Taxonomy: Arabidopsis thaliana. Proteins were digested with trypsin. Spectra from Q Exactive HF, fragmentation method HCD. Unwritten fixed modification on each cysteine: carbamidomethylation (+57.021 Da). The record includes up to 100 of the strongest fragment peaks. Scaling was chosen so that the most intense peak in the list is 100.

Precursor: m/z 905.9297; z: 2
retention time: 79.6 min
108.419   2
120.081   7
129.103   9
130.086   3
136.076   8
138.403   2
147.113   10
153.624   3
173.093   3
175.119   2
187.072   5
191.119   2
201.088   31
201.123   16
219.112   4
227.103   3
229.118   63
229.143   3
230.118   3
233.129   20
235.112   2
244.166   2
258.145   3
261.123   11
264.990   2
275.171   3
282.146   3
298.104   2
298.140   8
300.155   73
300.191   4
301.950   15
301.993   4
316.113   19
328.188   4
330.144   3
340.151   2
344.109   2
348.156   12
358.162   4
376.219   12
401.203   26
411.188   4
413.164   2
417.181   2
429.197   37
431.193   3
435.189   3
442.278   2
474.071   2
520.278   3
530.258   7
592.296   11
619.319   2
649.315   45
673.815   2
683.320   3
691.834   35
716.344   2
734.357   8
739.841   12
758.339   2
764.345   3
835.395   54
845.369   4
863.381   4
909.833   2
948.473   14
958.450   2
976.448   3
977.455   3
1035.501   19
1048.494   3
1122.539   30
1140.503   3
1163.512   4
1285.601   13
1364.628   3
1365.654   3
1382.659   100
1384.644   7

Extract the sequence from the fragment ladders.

The precursor is at m/z 905.9297, its charge is 2+, and its neutral mass is 1809.845 Da.

y ladder as read from the C-terminus, with water plus a proton (19.018) as the base:
y1 147.113: +128.095 = K
y2 275.171: +128.058 = Q
y3 376.219: +101.048 = T
y5 592.296: +216.077 = possibly D + T, or E + S
y6 649.315: +57.019 = G
y7 835.395: +186.080 = W
y8 948.473: +113.078 = L/I
y9 1035.501: +87.028 = S
y10 1122.539: +87.038 = S
y11 1285.601: +163.062 = Y
y12 1382.659: +97.058 = P
Spacing between the final y ion and MH+: 428.19 = a gap (residues unknown)

b series, read from the N-terminus, beginning at a proton (1.007):
b2 229.118: +228.111 = possibly D + L/I, or E + V, or M + P
b3 300.155: +71.037 = A
b4 429.197: +129.042 = E
b ion 863.381: +434.184 = a gap (residues unknown)
b ion 976.448: +113.067 = L/I

Combined: [gap 228.111]AEPYSSLWG[gap 216.077]TQK. These steps give only the mass of each gap. Leu and Ile weigh the same, so both are written L.

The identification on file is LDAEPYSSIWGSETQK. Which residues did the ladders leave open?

The gap of 228.111 is LD, calculated 228.111.
The gap of 216.077 is SE, calculated 216.075.
Peptide mass: 1809.842 Da (calculated).

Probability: 99%
Ions assigned: y12 1382.659; b3 300.155; b2 229.118; y7 835.395; y6 649.315; b4 429.197; y12 2+ 691.834; internal-AE 201.088; y10 1122.539; a4 401.203; internal-PY-CO 233.129; internal-DAE 316.113; y9 1035.501; a2 201.123; y8 948.473; y11 1285.601; internal-PYS 348.156; y3 376.219; internal-PY 261.123; y5 592.296; y1 147.113; y1-H2O 129.103; internal-AEP 298.140; Y immonium 136.076; internal-DA 187.072; b8 863.381; b8-H2O 845.369; b4-H2O 411.188; internal-PYS-H2O 330.144; internal-PYSS 435.189; y1-NH3 130.086; y12-H2O 1364.628; b3-H2O 282.146; internal-EP 227.103; internal-AE-CO 173.093; b9 13C 977.455; b9 976.448; y2 275.171; y12-NH3 2+ 683.320; y2-NH3 258.145; internal-DAE-H2O 298.104; b9-H2O 958.450; internal-DAEP 413.164; b7-H2O 758.339